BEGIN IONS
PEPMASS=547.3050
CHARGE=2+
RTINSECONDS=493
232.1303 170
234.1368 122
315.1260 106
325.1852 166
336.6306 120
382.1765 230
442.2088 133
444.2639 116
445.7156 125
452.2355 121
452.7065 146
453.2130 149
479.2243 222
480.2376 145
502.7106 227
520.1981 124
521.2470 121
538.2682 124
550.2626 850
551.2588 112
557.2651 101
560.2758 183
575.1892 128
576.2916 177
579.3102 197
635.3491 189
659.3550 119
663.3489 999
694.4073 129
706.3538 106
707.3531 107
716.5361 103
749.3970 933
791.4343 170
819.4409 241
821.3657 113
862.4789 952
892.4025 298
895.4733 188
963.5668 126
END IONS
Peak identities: 232.1303 (y2+ +VN), 579.3102 (y5+ +YAI), 749.3970 (b7+), 862.4789 (b8+ +I), 382.1765 (AFY internal), 444.2639 (KPAF internal), 453.2130 (AFYA internal), 550.2626 (PAFYA internal), 663.3489 (PAFYAI internal)
Best candidate: AKPAFYAIVN (confidence 40%) / another sequence or form (confidence 60%)

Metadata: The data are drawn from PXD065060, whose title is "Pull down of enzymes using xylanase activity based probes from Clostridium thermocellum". In terms of species, the sample is from Acetivibrio thermocellus DSM 2360. For digestion, trypsin was used. MS used: timsTOF HT.